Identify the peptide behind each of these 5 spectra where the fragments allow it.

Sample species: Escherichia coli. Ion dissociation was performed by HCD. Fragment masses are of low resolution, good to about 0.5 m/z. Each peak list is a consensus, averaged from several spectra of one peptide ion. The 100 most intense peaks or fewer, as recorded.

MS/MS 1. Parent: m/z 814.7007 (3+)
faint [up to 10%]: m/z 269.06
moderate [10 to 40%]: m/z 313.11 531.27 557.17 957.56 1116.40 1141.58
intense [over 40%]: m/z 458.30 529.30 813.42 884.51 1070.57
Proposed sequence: ADSGAQTNN(+0.98)GQANAAADAGQVAPDAR, possible, 50%; or ADSGAQTN(+0.98)NGQANAAADAGQVAPDAR, unlikely, 10%
The site of the modification is ambiguous.
Assigned peaks for the first candidate: 313.11 [b(4)-H2O+]; 458.30 [y(4)+]; 529.30 [y(5)+]; 884.51 [y(9)+]; 1070.57 [y(11)+]; 1116.40 [b(12)+]; 1141.58 [y(12)+]

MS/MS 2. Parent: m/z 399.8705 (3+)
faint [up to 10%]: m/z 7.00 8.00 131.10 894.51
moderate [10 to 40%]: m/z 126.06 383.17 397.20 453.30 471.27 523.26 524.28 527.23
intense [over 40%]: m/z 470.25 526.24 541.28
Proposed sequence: QSAQELASHAR, probable, 90%
Assigned peaks: 383.17 [y(3)+]; 397.20 [b(4)-H2O+]; 453.30 [y(4)-NH3+]; 470.25 [y(4)+]; 471.27 [y(4)+ isotope]; 523.26 [y(5)-H2O+]; 526.24 [b(5)-H2O+ or y(10)-H2O++]; 541.28 [y(5)+]; 894.51 [y(8)-NH3+]

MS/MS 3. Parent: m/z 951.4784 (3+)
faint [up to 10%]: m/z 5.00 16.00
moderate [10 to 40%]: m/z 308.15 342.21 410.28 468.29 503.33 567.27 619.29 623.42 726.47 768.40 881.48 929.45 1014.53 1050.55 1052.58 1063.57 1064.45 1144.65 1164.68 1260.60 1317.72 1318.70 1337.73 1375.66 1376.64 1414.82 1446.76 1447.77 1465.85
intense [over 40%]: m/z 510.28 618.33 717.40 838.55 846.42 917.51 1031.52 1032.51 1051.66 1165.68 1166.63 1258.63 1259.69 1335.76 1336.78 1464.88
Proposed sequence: ELGANVIAIGC(+57.02)EPNGVNINAEVGATDVR, probable, 90%
Assigned peaks: 468.29 [b(5)-NH3+]; 567.27 [b(6)-NH3+]; 618.33 [y(6)+]; 619.29 [y(6)+ isotope]; 717.40 [y(7)+]; 768.40 [b(8)+]; 846.42 [y(8)+]; 881.48 [b(9)+]; 917.51 [y(9)+]; 1014.53 [y(10)-NH3+]; 1031.52 [y(10)+]; 1032.51 [y(10)+ isotope]; 1144.65 [y(11)+]; 1258.63 [y(12)+]; 1259.69 [y(12)+ isotope]; 1414.82 [y(14)+]

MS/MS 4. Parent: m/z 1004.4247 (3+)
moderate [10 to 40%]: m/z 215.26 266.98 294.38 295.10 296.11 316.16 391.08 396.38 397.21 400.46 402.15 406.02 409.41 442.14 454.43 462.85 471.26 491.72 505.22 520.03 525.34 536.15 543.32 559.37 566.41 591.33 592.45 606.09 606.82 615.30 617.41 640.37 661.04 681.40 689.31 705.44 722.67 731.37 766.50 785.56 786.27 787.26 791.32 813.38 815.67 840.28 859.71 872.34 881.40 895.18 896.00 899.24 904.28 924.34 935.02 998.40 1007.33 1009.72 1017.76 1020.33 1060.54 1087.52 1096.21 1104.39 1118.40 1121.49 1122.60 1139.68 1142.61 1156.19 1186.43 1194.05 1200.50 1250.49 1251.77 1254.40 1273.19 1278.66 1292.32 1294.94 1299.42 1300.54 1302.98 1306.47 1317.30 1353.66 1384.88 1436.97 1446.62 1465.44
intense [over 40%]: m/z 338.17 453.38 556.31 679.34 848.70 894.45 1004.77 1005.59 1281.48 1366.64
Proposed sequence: GGPDGGDGGDGGDVWM(+15.99)EADENLNTLIDYR, confident, 98%
Assigned peaks: 338.17 [y(2)+]; 453.38 [y(3)+]; 556.31 [b(7)+]; 566.41 [y(4)+]; 679.34 [y(5)+]; 881.40 [b(19)++ or b(12)-H2O+]; 894.45 [y(7)+]; 899.24 [b(12)+]; 1121.49 [y(9)+]; 1122.60 [y(9)+ isotope]; 1200.50 [y(21)++]; 1299.42 [b(15)+]; 1436.97 [y(12)+]; 1446.62 [b(16)+]

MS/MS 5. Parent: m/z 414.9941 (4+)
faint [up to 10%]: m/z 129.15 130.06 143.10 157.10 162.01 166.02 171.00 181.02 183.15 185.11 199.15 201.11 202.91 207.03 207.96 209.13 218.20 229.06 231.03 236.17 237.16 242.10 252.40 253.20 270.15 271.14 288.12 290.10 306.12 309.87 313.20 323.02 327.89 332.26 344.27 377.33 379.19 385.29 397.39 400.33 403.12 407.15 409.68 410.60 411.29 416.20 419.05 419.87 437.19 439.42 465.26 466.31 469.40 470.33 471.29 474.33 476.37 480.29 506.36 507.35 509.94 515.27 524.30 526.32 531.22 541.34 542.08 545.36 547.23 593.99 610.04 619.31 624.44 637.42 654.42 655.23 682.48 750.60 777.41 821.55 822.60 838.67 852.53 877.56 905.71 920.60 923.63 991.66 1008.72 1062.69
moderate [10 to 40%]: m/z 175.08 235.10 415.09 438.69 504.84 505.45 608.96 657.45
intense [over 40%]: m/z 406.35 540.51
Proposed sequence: IDDPHAAVAILRPLR, confident, 99%
Assigned peaks: 157.10 [y(1)-H2O+]; 175.08 [y(1)+]; 201.11 [a(2)+]; 229.06 [b(2)+]; 270.15 [y(2)-H2O+]; 288.12 [y(2)+]; 344.27 [b(3)+]; 385.29 [y(3)+]; 406.35 [y(11)+++]; 419.87 [y(7)++]; 438.69 [y(12)+++]; 469.40 [y(8)++]; 504.84 [y(9)++]; 540.51 [y(10)++]; 608.96 [y(11)++]; 654.42 [y(5)+]; 657.45 [y(12)++]; 838.67 [y(7)+]